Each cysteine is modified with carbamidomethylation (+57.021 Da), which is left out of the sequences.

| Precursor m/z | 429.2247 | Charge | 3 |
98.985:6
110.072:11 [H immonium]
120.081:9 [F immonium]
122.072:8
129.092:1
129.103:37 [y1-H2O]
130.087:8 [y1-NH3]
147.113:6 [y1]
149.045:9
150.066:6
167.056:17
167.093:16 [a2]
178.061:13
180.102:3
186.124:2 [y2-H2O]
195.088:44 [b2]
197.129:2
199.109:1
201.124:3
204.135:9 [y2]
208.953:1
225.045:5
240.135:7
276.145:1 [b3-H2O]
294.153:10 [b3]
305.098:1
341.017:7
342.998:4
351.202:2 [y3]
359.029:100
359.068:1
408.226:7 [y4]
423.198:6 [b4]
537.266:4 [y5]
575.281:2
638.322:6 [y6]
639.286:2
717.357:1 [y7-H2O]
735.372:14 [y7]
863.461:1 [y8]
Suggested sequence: GHVEKPTEGFGK
Conf.: 0.99
Calculated mass: 1284.6463 Da | Taxon: Sordaria macrospora | Observed mass: 1284.652 Da

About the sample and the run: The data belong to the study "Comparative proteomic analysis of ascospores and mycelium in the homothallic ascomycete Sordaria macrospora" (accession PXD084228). Sampled organism(s): Sordaria macrospora. The protein sample was treated with trypsin for digestion. Data were collected with HCD fragmentation on Q Exactive HF.